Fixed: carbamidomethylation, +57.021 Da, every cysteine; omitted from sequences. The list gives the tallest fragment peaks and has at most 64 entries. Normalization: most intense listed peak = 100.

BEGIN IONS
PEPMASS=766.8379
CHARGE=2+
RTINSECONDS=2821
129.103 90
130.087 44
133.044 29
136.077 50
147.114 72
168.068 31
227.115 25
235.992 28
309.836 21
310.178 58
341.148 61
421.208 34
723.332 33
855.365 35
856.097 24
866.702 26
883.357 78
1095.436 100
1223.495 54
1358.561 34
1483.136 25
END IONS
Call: SRFTCACPDQYK (confidence 90%)
Modified residues: only the fixed ones | Formula: C64H97N19O21S2 | Theoretical neutral mass: 1531.6548 Da | Precursor error: +4.2 ppm | Matched intensity: 80% | Bond coverage: 5 of 11 | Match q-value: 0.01 | Protein: Factor VII-activating protease (Habp2, Q8K0D2) | Position in protein: 170-181 | Species: Mus musculus
Peaks accounted for:
m/z 147.114: y1+
m/z 310.178: y2+
m/z 723.332: b6+
m/z 883.357: b7+
m/z 1095.436: b9+
m/z 1223.495: b10+
m/z 129.103: y1-H2O+
m/z 130.087: y1-NH3+
m/z 421.208: y3-NH3+
m/z 227.115: b2-NH3+
m/z 855.365: a7+
m/z 341.148: int PDQ
m/z 133.044: immonium C(cam)
m/z 136.077: immonium Y

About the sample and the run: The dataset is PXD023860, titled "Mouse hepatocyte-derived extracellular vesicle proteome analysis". Sample from Mus musculus. Sample details: strain: AML12; material: extracellular vesicles from hepatocyte conditioned medium; genotype: wild type; medium: serum-free medium; time: 48 h conditioning; extract: ultracentrifugation EV pellet. Protease for the digest: trypsin. What were the spectra measured on? Q Exactive.